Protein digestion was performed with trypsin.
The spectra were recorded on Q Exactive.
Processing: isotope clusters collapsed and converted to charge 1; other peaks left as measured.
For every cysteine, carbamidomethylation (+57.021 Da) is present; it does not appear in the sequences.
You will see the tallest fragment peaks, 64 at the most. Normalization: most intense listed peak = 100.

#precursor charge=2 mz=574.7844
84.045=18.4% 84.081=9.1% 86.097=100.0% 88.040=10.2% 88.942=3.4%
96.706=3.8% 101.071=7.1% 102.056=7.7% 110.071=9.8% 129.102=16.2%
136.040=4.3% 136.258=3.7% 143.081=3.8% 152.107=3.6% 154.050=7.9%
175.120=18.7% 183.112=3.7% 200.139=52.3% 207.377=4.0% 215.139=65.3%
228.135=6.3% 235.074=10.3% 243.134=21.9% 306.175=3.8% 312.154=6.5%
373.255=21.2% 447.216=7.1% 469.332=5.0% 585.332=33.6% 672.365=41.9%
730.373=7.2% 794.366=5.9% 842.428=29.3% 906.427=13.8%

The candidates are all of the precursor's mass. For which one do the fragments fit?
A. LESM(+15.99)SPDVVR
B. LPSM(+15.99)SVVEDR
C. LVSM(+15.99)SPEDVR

(A)
b and y ions that find a matching peak: 6 for A, 2 for B and 1 for C.

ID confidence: firm
Peak annotations: immonium E-H2O (84.045), immonium L/I (86.097), immonium D (88.040), immonium E (102.056), y1 (175.120), a2 (215.139), int SM(+15.99) (235.074), b2 (243.134), b3-H2O (312.154), y3 (373.255), y5 (585.332), y6 (672.365), y8 (906.427)